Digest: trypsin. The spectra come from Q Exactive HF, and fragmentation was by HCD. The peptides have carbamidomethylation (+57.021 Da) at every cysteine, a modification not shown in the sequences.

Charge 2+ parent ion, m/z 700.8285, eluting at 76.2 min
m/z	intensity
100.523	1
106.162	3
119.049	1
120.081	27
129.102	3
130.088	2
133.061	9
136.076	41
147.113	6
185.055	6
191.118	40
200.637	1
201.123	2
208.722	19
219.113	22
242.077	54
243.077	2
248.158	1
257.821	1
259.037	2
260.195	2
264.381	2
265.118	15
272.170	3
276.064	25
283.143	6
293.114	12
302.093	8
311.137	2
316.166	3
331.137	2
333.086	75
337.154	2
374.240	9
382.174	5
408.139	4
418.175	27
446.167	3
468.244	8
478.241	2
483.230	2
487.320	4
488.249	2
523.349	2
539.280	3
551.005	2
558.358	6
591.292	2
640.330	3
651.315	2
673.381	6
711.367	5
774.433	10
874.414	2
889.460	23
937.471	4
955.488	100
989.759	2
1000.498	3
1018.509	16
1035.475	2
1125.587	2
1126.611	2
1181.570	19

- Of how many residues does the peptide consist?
  It has 13 residues.

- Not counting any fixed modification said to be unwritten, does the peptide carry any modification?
  No, none to report.

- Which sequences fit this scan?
  DCGIPFATAYGTK (0.99)

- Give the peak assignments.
  y1+ at 147.113; y2+ at 248.158; y4+ at 468.244; y5+ at 539.280; y6+ at 640.330; y7+ at 711.367; y9+ at 955.488; y9++ at 478.241; y11+ at 1125.587; b2+ at 276.064; b3+ at 333.086; b4+ at 446.167; y1-H2O+ at 129.102; y1-NH3+ at 130.088; y9-H2O+ at 937.471; a4+ at 418.175; internal FA-CO at 191.118; internal FA at 219.113; internal PFA at 316.166; internal PFATA at 488.249; internal PFATAY at 651.315; immonium F at 120.081; immonium Y at 136.076

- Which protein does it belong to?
  Sucrose-6-phosphate hydrolase (BSQ49_00770, A0A3S6QLT4, Liquorilactobacillus hordei), residues 416 to 428.

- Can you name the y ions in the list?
  y1, y2, y4, y5, y6, y7, y9 and y11.

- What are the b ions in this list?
  b2, b3 and b4.